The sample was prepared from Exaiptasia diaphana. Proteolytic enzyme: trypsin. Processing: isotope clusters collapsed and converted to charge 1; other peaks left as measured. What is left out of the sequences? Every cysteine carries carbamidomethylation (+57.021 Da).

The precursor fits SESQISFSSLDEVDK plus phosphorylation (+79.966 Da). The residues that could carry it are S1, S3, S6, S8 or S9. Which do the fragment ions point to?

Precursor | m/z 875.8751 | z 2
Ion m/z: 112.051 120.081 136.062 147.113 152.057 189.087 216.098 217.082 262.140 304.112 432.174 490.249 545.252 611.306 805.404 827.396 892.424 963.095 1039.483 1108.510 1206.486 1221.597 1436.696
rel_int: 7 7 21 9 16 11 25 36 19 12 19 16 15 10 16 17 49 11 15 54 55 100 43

The residue carrying it is S6: SESQIS[Phospho]FSSLDEVDK. Modification at S6 explains y8 at 892.424 and y9 at 1039.483; modification at S8 does not. The evidence from b4 at 432.174, b5 at 545.252 and y10 at 1206.486 fits S6 and not S3. The site that agrees with y7 at 805.404, y8 at 892.424 and y9 at 1039.483 is S6 and not S9.

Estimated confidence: confident
Fragment matches: 147.113 y1 | 262.140 y2 | 490.249 y4 | 805.404 y7 | 892.424 y8 | 1039.483 y9 | 1206.486 y10 | 217.082 b2 | 304.112 b3 | 432.174 b4 | 545.252 b5 | 1108.510 y10-H3PO4 | 1221.597 y11-H3PO4 | 611.306 y11-H3PO4^2 | 1436.696 y13-H3PO4 | 189.087 a2 | 216.098 internal SQ | 120.081 immonium F